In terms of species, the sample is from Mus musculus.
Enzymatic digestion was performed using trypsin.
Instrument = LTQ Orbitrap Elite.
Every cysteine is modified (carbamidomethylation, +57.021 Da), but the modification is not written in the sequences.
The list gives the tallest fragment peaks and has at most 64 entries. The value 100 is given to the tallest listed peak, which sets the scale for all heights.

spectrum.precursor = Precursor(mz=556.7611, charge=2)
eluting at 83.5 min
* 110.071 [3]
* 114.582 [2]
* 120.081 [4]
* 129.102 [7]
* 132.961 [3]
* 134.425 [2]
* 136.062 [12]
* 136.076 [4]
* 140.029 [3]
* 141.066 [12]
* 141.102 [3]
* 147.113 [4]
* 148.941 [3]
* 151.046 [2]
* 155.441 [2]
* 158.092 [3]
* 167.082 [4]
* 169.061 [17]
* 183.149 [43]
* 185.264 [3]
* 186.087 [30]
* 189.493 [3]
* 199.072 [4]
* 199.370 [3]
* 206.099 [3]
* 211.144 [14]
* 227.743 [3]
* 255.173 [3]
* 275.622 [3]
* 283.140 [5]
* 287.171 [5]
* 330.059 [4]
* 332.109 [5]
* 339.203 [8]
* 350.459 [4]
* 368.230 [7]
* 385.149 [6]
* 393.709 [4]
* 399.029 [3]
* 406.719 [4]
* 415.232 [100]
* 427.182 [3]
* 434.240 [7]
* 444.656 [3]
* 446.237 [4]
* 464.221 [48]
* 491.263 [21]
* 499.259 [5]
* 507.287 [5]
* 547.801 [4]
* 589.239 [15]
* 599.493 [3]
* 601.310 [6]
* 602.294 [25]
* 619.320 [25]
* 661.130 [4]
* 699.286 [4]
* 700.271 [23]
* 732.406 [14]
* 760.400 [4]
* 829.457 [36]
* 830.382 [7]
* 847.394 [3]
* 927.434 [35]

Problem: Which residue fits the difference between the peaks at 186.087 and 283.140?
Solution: Peak-to-peak difference 97.053; matches proline (P), residue mass 97.053.

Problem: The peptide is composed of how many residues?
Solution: 10 amino acid residues.

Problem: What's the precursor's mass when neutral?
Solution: It is 1111.508 Da, since (m/z − 1.00728) × 2 gives that value.

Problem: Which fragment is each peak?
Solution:
  147.11 y1
  385.15 y3
  589.24 y5
  830.38 y7
  927.43 y8
  464.22 y8^2
  186.09 b2
  283.14 b3
  129.10 y1-H2O
  287.17 y3-H3PO4
  434.24 y4-H3PO4
  491.26 y5-H3PO4
  619.32 y6-H3PO4
  699.29 y6-H2O
  700.27 y6-NH3
  732.41 y7-H3PO4
  829.46 y8-H3PO4
  415.23 y8-H3PO4^2
  169.06 b2-NH3
  158.09 a2
  183.15 internal PI-CO
  211.14 internal PI
  339.20 internal PIQ
  446.24 internal IQGF
  120.08 F immonium

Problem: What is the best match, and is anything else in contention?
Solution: ANPIQGFS[Phospho]AK
Match confidence: near certain
Next best: n/a

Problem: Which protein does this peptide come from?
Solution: Cytochrome c oxidase subunit 4 isoform 1, mitochondrial (Cox4i1, P19783), residues 150 to 159.

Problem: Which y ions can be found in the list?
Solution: y1, y3, y5, y7 and y8.